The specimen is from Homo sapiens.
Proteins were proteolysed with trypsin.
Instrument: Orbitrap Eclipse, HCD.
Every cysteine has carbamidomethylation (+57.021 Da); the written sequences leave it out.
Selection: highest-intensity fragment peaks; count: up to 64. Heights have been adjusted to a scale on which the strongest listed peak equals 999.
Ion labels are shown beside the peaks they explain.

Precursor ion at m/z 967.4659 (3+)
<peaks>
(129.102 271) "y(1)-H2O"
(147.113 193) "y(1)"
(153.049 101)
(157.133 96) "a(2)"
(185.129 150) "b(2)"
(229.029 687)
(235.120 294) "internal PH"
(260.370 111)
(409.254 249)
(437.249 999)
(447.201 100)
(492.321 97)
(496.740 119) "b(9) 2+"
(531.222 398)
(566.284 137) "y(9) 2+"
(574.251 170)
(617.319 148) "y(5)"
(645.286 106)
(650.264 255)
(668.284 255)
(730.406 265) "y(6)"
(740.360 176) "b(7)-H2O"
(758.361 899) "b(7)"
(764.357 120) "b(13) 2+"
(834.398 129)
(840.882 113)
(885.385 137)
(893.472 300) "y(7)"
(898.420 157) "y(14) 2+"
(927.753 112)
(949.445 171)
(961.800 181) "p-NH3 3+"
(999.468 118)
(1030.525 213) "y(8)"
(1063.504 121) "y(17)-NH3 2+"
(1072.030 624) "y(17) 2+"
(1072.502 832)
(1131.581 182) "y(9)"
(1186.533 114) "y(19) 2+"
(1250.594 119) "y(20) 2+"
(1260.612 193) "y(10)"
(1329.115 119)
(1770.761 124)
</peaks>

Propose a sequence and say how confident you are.
  LATDKNDPHLCDFIETHYLNEQVK [secure, 99%]

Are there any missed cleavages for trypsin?
The peptide has 1, after K5.